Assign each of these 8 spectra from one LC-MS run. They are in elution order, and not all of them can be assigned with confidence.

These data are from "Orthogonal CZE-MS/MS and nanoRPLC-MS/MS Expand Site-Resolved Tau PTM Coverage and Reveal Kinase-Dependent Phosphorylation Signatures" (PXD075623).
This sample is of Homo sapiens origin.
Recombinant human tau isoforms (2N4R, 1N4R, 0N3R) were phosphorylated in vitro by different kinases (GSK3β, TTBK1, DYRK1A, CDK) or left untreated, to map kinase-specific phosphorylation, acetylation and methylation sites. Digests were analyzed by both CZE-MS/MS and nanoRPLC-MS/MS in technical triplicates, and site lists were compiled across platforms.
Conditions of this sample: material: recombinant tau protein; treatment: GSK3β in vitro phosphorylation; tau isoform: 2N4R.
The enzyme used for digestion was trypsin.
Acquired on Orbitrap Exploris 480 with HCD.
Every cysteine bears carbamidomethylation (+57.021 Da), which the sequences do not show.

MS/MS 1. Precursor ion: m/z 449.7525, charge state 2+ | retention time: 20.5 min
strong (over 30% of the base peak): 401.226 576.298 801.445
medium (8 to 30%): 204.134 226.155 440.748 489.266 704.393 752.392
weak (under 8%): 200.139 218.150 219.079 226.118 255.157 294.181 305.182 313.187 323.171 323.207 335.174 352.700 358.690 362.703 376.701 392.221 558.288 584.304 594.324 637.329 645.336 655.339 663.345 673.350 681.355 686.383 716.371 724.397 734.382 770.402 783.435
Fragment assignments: 218.150 is y2 | 305.182 is y3 | 489.266 is y5 | 576.298 is y6 | 704.393 is y7 | 352.700 is y7 2+ | 801.445 is y8 | 401.226 is y8 2+ | 323.207 is b3 | 594.324 is b6 | 681.355 is b7 | 752.392 is b8 | 376.701 is b8 2+ | 200.139 is y2-H2O | 558.288 is y6-H2O | 686.383 is y7-H2O | 783.435 is y8-H2O | 663.345 is b7-H2O | 734.382 is b8-H2O | 724.397 is a8 | 440.748 is p-H2O 2+ | 226.155 is internal-PK | 313.187 is internal-PKS | 584.304 is internal-PKSPSS
Match: PPKSPSSAK
Reliability: almost certain
Close rivals: nothing close

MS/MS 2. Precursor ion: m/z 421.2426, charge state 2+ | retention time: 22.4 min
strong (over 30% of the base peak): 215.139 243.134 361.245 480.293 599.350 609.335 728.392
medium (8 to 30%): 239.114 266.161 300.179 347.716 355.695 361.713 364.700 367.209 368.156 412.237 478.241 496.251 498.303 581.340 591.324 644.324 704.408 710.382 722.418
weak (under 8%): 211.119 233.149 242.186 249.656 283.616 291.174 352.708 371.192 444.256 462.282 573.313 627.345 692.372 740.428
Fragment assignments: 233.149 is y2 | 361.245 is y3 | 498.303 is y4 | 249.656 is y4 2+ | 599.350 is y5 | 300.179 is y5 2+ | 728.392 is y6 | 364.700 is y6 2+ | 243.134 is b2 | 609.335 is b5 | 722.418 is b6 | 361.713 is b6 2+ | 480.293 is y4-H2O | 581.340 is y5-H2O | 291.174 is y5-H2O 2+ | 710.382 is y6-H2O | 355.695 is y6-H2O 2+ | 591.324 is b5-H2O | 704.408 is b6-H2O | 352.708 is b6-H2O 2+ | 215.139 is a2 | 412.237 is p-H2O 2+ | 211.119 is internal-TH-CO | 239.114 is internal-TH | 242.186 is internal-KL | 266.161 is internal-HK | 367.209 is internal-THK | 368.156 is internal-ETH | 496.251 is internal-ETHK
Match: IETHKLT
Reliability: almost certain
Close rivals: nothing close

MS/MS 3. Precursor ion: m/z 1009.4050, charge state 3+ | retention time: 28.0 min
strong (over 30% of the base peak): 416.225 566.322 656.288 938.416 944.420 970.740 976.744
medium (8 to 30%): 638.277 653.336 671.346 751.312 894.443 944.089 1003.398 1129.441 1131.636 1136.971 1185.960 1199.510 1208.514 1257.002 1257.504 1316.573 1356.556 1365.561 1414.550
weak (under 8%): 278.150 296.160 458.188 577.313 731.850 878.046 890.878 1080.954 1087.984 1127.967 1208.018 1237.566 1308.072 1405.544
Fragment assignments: 416.225 is y4 | 751.312 is y7 | 1185.960 is y22 2+ | 1414.550 is y27 2+ | 296.160 is b3 | 656.288 is b7 | 1237.566 is b13 | 890.878 is b17 2+ | 653.336 is y7-H3PO4 | 894.443 is y10-H3PO4 | 1136.971 is y22-H3PO4 2+ | 1365.561 is y27-H3PO4 2+ | 1405.544 is y27-H2O 2+ | 278.150 is b3-H2O | 638.277 is b7-H2O | 731.850 is b15-H3PO4 2+ | 1129.441 is b22-H2O 2+ | 1257.002 is b25-H3PO4 2+ | 976.744 is p-H3PO4 3+ | 1003.398 is p-H2O 3+ | 458.188 is internal-PSSGE | 1257.504 is b25-H3PO4 2+ isotope
Match: TPPSSGEPPKSGDRS(ph)GYSS(ph)PGSPGT(ph)PGSR
Reliability: less likely
Close rivals: TPPSSGEPPKSGDRS(ph)GYS(ph)SPGS(ph)PGTPGSR [less likely]; TPPSSGEPPKSGDRS(ph)GYS(ph)SPGSPGT(ph)PGSR [less likely]; TPPSSGEPPKSGDRSGYS(ph)S(ph)PGSPGT(ph)PGSR [less likely]

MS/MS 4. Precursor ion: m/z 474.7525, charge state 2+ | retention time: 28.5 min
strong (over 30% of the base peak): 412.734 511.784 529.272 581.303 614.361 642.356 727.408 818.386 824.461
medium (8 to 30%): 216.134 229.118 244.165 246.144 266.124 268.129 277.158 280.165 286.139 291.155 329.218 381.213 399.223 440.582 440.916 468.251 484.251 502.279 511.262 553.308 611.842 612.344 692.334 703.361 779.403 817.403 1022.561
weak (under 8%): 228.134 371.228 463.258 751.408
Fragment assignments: 246.144 is y2 | 216.134 is b2 | 329.218 is b3 | 703.361 is b7 | 817.403 is b8 | 229.118 is y2-NH3 | 228.134 is b5-H2O 2+
Match: SKIGSTENL
Reliability: more likely than not
Close rivals: nothing close

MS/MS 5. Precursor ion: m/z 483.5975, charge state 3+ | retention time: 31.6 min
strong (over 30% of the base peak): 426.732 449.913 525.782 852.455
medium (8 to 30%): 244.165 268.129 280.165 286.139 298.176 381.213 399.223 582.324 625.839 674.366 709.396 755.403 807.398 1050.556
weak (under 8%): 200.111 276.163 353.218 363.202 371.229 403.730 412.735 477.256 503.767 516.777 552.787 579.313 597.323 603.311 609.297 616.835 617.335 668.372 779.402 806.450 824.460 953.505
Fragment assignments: 244.165 is y2 | 755.403 is y6 | 852.455 is y7 | 426.732 is y7 2+ | 953.505 is y8 | 477.256 is y8 2+ | 1050.556 is y9 | 525.782 is y9 2+ | 582.324 is y10 2+ | 625.839 is y11 2+ | 674.366 is y12 2+ | 449.913 is y12 3+ | 286.139 is b3 | 399.223 is b4 | 597.323 is b6 | 603.311 is b11 2+ | 516.777 is y9-H2O 2+ | 616.835 is y11-H2O 2+ | 268.129 is b3-H2O | 381.213 is b4-H2O | 579.313 is b6-H2O | 371.229 is a4 | 280.165 is internal-PSL-H2O | 298.176 is internal-PSL | 609.297 is internal-PPT(fo)RE | 617.335 is y11-H2O 2+ isotope
Match: TPSLPTPPT(fo)REPK
Reliability: highly likely
Close rivals: nothing close

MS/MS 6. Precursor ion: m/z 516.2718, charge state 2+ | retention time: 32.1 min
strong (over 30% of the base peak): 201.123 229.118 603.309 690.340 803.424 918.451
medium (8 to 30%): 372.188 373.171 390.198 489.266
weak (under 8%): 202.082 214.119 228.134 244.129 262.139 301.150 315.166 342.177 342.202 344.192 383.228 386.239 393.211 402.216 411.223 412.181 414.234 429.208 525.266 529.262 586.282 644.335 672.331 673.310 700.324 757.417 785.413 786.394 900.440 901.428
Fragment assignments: 262.139 is y2 | 390.198 is y3 | 489.266 is y4 | 603.309 is y5 | 690.340 is y6 | 803.424 is y7 | 402.216 is y7 2+ | 918.451 is y8 | 229.118 is b2 | 342.202 is b3 | 244.129 is y2-H2O | 372.188 is y3-H2O | 373.171 is y3-NH3 | 586.282 is y5-NH3 | 672.331 is y6-H2O | 673.310 is y6-NH3 | 785.413 is y7-H2O | 786.394 is y7-NH3 | 393.211 is y7-H2O 2+ | 900.440 is y8-H2O | 901.428 is y8-NH3 | 411.223 is b4-H2O | 525.266 is b5-H2O | 201.123 is a2 | 202.082 is internal-SN | 214.119 is internal-NV | 228.134 is internal-VQ | 301.150 is internal-SNV | 315.166 is internal-LSN | 342.177 is internal-NVQ | 414.234 is internal-LSNV | 429.208 is internal-SNVQ
Match: LDLSNVQS(fo)K
Reliability: highly likely
Close rivals: nothing close

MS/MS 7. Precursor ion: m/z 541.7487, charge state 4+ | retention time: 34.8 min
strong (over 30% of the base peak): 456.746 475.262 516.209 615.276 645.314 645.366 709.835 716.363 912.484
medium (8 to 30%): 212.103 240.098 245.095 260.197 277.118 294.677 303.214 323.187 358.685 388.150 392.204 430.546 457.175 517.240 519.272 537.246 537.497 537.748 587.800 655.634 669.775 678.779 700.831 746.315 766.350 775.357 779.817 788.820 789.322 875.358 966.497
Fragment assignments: 303.214 is y2 | 475.262 is y4 | 294.677 is y5 2+ | 645.366 is y6 | 323.187 is y6 2+ | 966.497 is y9 | 519.272 is y10 2+ | 587.800 is y11 2+ | 392.204 is y11 3+ | 645.314 is y12 2+ | 430.546 is y12 3+ | 700.831 is y13 2+ | 766.350 is y14 2+ | 875.358 is b7 | 678.779 is b12 2+ | 788.820 is b14 2+ | 240.098 is b2-H2O | 388.150 is b3-NH3 | 516.209 is b4-H2O | 615.276 is b5-H2O | 746.315 is b6-H2O | 669.775 is b12-H2O 2+ | 779.817 is b14-H2O 2+ | 537.246 is p-H2O 4+ | 537.497 is p-NH3 4+ | 277.118 is internal-EF | 457.175 is internal-VME(-h2o)D | 537.748 is p-NH3 4+ isotope | 789.322 is b14 2+ isotope
Match: QEFEVME(-h2o)DHAGTYGLGDRK
Reliability: about even
Close rivals: QEFE(-h2o)VMEDHAGTYGLGDRK [less likely]; QE(-h2o)FEVMEDHAGTYGLGDRK [less likely]

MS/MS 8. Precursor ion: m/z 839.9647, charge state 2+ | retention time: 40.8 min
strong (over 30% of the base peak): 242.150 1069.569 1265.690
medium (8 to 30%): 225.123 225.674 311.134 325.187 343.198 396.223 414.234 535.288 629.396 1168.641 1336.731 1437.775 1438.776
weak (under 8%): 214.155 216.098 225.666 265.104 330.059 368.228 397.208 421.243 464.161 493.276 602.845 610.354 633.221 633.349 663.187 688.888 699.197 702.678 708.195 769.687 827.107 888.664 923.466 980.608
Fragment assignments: 629.396 is y5 | 421.243 is y7 2+ | 1069.569 is y9 | 535.288 is y9 2+ | 1168.641 is y10 | 1265.690 is y11 | 633.349 is y11 2+ | 1336.731 is y12 | 1437.775 is y13 | 242.150 is b2 | 343.198 is b3 | 414.234 is b4 | 610.354 is b6 | 225.123 is b2-NH3 | 325.187 is b3-H2O | 396.223 is b4-H2O | 397.208 is b4-NH3 | 493.276 is b5-H2O | 214.155 is a2 | 1438.776 is y13 isotope
Match: LQTAPVPMPDLK(fo)NVK
Reliability: about even
Close rivals: LQTAPVPMPDLKNVK(fo) [less likely]